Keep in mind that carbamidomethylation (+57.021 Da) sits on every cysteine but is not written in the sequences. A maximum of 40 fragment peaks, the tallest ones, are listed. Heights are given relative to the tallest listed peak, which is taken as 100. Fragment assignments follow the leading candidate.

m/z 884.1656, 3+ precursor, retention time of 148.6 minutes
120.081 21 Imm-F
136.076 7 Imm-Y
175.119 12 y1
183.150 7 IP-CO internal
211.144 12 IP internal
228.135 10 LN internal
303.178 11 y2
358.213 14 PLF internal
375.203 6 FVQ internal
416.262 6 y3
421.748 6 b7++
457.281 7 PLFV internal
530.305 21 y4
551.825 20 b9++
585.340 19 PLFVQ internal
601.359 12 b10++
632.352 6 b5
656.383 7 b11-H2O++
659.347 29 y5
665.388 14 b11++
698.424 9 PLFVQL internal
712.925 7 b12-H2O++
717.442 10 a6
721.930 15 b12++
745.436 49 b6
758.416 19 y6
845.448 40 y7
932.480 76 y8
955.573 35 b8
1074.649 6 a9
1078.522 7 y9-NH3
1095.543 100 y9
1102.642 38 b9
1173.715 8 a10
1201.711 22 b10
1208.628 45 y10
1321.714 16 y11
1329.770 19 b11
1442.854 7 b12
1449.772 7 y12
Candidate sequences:
* FRLNTIPLFVQLLYSSVENIQR | 99%
Mass error: +4.0 ppm; Bonds covered: 17 of 21; Neutral mass: 2649.475 Da

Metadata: The sample was taken from Homo sapiens. Sample details: material: stimulated saliva; extract: LysC and trypsin digest; method: nano-LC C18 reversed phase, Q Exactive HF, top12 DDA HCD. MS/MS fragmentation: HCD.